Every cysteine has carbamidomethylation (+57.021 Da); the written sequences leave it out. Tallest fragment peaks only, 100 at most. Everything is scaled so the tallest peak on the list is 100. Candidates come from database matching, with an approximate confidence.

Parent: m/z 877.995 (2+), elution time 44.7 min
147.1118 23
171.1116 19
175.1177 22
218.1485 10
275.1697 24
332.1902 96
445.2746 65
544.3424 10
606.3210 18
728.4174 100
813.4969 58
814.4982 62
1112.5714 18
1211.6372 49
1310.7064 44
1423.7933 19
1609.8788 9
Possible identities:
- VAEAPERPYVVVLGGAK (prob. 99%)
Modified residues: none
Monoisotopic mass: 1753.9727 Da
Cleavages seen: 9 of 16
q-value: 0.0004
Measured neutral mass: 1753.975 Da
Stretches of unproven order: V1-A2, A4-V10
Fragment annotation:
728.4174	y14++
332.1902	y4
445.2746	y5
1211.6372	b11
1310.7064	b12
275.1697	y3
147.1118	y1
1423.7933	b13
171.1116	b2
606.3210	b11++
1112.5714	b10
218.1485	y2
544.3424	y6

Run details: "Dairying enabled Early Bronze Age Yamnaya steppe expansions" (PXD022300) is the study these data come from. Sample details: organism: Homo sapiens; material: dental calculus (ancient). The peptides come from proteins digested with trypsin. Instrument for these spectra: Q Exactive HF.